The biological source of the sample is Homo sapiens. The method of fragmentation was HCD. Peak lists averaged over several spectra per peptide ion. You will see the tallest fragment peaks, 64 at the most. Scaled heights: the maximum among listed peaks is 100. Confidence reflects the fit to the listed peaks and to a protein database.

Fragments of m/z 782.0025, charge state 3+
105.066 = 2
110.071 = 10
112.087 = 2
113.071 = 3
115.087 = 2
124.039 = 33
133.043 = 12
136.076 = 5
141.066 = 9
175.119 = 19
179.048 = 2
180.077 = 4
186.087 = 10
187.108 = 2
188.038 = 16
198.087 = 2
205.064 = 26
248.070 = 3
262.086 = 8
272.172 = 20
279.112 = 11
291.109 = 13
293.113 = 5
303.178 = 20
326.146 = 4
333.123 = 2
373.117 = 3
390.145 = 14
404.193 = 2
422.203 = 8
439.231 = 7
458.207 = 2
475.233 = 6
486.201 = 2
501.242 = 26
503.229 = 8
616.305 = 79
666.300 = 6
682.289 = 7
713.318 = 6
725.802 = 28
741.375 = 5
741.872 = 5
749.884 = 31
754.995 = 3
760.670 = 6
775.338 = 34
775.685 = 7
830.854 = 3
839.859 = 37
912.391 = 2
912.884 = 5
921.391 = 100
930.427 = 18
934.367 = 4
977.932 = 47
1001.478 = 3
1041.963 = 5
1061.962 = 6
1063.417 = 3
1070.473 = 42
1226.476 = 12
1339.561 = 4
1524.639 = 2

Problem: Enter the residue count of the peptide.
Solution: Length: 20 residues.

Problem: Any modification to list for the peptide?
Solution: Yes. Modification(s): oxidation on M2 and carbamidomethylation on C11.

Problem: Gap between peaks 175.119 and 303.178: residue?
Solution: Taking the difference yields 128.059, in agreement with glutamine (Q), residue mass 128.059.

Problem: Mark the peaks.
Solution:
ion	m/z
y1 +R	175.12
y2 +Q	303.18
y5 +PSE	616.31
y8 +NRD	1001.48
y8++	501.24
y11++ +SC[+57.0215]D	682.29
y12++ +S	725.80
y13++ +V	775.34
y14++ +E	839.86
y15++ +Y	921.39
y16++ +I	977.93
y17++ +Q	1041.96
y18++ +G	1070.47
b2 +GM[+15.9949]	205.06
b3 +G	262.09
b4 +Q	390.15
b5 +I	503.23
y6-H2O	713.32
y14-H2O++	830.85
y15-H2O++	912.39
y15-NH3++	912.88
y18-NH3++	1061.96
b2-CH4SO	141.07
b3-CH4SO	198.09
b4-CH4SO	326.15
b4-NH3	373.12
b5-CH4SO	439.23
b5-NH3	486.20
a5	475.23
precursor-CH4SO+++	760.67
int(GQ)	186.09
int(VS)	187.11
int(SC[+57.0215])	248.07
int(YE)	293.11
int(M[+15.9949]GQ)	333.12
imm R-NH3	112.09
imm C(cam)	133.04
imm Y	136.08

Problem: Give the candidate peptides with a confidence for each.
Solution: GM[+15.9949]GQIYEVSSC[+57.0215]DNRDPSEQR
Match confidence: 0.99
Could also be: nothing close

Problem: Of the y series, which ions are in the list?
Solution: y1, y2, y5, y8, y11, y12, y13, y14, y15, y16, y17 and y18.

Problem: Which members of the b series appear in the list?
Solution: b2, b3, b4 and b5.

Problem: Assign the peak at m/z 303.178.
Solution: You are looking at y2 at m/z 303.178, which corresponds to the last 2 residues (QR), charge 1+.

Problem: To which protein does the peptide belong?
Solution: Ferroxidase HEPHL1 (HEPHL1, Q6MZM0), residues 709 to 728.